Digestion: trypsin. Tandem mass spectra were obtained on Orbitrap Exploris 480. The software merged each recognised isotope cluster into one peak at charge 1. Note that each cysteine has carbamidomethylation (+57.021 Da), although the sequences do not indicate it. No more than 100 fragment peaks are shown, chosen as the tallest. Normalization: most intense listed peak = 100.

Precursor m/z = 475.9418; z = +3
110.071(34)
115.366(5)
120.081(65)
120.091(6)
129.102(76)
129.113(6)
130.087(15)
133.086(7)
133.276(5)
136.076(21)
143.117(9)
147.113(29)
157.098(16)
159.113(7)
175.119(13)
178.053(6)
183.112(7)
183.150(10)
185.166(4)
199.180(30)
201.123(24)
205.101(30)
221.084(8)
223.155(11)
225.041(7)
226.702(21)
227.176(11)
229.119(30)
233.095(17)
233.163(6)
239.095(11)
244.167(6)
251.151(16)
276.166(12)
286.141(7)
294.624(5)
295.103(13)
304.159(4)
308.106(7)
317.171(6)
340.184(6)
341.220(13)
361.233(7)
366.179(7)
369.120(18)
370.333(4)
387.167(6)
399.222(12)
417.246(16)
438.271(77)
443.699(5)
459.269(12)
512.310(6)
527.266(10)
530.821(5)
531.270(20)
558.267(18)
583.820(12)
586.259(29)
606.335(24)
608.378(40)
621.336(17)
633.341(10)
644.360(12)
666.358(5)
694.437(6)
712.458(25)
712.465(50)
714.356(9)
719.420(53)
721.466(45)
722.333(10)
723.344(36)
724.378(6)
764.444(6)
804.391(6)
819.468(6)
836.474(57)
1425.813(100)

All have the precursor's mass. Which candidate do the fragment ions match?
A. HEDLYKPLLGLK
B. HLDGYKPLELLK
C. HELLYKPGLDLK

The answer is B. Per candidate, the matched b and y ions number 3 for A, 9 for B and 2 for C.

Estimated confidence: 99%
Peak annotations: 110.071 is immonium H, 129.102 is y1-H2O, 130.087 is y1-NH3, 136.076 is immonium Y, 147.113 is y1, 223.155 is a2, 251.151 is b2, 366.179 is b3, 527.266 is b9^2, 530.821 is y9^2, 558.267 is a5, 583.820 is b10^2, 586.259 is b5, 694.437 is y6-H2O, 712.458 is y6, 714.356 is b6, 1425.813 is precursor